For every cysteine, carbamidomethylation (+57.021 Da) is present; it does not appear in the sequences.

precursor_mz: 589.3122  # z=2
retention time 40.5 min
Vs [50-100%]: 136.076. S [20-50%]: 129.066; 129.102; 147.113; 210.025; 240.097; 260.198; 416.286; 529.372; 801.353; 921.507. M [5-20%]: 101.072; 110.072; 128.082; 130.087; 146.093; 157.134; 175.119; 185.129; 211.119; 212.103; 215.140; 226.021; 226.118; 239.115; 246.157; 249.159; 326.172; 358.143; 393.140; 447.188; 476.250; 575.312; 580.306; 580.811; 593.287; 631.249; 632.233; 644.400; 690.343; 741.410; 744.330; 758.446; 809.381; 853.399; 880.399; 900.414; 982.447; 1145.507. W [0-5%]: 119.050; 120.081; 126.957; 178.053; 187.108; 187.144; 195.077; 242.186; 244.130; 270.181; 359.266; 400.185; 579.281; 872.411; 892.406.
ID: QQYNDIGVLK
Confidence in the match: secure, 99%
Could also be: none close
Modifications: none
Formula: C52H84N14O17
Error: -3.4 ppm
Intensity explained: 58%
Neutral mass: 1176.610 Da
Interpreted peaks: 136.076 = Y immonium; 129.102 = y1-H2O; 260.198 = y2; 147.113 = y1; 801.353 = b7-H2O; 416.286 = y4; 529.372 = y5; 240.097 = b2-NH3; 921.507 = y8; 758.446 = y7; 580.811 = prec-H2O++ 13C; 631.249 = b5-H2O; 580.306 = prec-H2O++; 644.400 = y6; 101.072 = a1; 130.087 = y1-NH3; 239.115 = b2-H2O; 393.140 = internal YND; 632.233 = b5-NH3; 741.410 = y7-NH3; 744.330 = b6-H2O; 270.181 = internal IGV; 400.185 = internal NDIG; 359.266 = y3; 242.186 = y2-H2O
Probably co-isolated: YLTDKYEYDVTEAR [z=3] - 175.119 = y1; 246.157 = y2; 476.250 = y4; 575.312 = y5; 690.343 = y6; 982.447 = y8; 1145.507 = y9

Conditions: The sample was digested using trypsin. Peptides were fragmented with HCD and the spectra were recorded on Q Exactive.